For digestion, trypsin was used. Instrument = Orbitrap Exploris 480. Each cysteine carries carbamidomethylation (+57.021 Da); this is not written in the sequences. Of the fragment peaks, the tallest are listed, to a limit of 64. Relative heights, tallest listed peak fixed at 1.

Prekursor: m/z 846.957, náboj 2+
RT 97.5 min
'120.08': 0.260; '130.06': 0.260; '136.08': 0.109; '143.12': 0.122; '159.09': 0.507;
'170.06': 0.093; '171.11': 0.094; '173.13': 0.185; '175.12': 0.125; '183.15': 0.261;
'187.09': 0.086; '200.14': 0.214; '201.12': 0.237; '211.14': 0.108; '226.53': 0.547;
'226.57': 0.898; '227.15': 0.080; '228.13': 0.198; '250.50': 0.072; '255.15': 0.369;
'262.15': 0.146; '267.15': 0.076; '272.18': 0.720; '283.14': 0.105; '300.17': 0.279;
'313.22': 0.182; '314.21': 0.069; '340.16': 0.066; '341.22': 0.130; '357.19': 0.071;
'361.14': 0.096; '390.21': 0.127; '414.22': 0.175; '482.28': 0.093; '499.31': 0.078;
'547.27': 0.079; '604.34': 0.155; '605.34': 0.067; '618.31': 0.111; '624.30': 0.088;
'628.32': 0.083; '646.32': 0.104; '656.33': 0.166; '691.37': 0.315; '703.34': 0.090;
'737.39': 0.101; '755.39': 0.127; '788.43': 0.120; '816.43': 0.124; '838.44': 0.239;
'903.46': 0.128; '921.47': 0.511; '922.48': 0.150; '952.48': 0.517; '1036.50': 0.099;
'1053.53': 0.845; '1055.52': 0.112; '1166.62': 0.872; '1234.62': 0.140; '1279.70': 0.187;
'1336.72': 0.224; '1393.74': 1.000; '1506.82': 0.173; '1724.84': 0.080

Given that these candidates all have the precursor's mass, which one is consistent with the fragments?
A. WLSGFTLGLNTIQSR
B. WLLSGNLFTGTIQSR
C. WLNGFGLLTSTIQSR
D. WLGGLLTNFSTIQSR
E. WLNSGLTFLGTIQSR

D: WLGGLLTNFSTIQSR. The b and y ion matches total 7 for A, 7 for B, 11 for C, 15 for D and 9 for E.

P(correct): 99%
Annotated peaks:
1393.74,y13+
1166.62,y10+
1053.53,y9+
272.18,a2+
952.48,y8+
159.09,immonium W
691.37,y6+
300.17,b2+
120.08,immonium F
838.44,y7+
1336.72,y12+
228.13,int. LGG
1279.70,y11+
414.22,b4+
1506.82,y14+
604.34,y5+
262.15,y2+
341.22,int. LGGL
390.21,y3+
175.12,y1+
143.12,int. LG-CO
1036.50,y9-NH3+
171.11,int. LG